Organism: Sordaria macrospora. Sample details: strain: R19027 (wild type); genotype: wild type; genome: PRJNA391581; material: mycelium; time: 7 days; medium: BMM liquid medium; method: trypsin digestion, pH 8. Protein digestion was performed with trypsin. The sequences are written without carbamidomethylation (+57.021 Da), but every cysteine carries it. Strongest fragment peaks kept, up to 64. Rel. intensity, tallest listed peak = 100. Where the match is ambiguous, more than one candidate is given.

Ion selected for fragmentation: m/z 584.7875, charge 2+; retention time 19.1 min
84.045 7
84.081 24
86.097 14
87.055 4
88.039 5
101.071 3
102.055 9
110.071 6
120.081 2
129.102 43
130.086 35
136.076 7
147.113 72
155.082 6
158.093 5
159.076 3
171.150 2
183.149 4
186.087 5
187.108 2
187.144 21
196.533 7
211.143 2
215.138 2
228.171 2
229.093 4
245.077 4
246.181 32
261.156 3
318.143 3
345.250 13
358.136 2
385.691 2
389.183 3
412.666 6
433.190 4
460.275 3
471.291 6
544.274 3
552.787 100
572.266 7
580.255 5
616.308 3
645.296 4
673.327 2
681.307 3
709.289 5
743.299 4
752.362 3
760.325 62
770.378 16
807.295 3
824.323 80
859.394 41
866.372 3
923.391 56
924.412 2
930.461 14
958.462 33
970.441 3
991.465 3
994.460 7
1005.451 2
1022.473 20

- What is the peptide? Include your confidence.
  1) RM(ox)EFEDVVK - secure, 99%

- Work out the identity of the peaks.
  [(84.045, "imm(E-H2O)"), (84.081, "imm(K-NH3)"), (88.039, "imm(D)"), (102.055, "imm(E)"), (120.081, "imm(F)"), (129.102, "y1-H2O"), (130.086, "y1-NH3"), (147.113, "y1"), (228.171, "y2-H2O"), (246.181, "y2"), (345.250, "y3"), (412.666, "b6^2"), (433.190, "b3"), (460.275, "y4"), (552.787, "p-CH4SO^2"), (580.255, "b4"), (645.296, "b5-CH4SO"), (681.307, "a5"), (709.289, "b5"), (760.325, "b6-CH4SO"), (807.295, "b6-NH3"), (824.323, "b6"), (859.394, "b7-CH4SO"), (923.391, "b7"), (958.462, "b8-CH4SO"), (994.460, "y8-H2O")]

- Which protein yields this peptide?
  Presequence protease, mitochondrial (SMACR_03974, A0A8S9A2H5), residues 604 to 612.

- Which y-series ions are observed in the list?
  y1, y2, y3 and y4.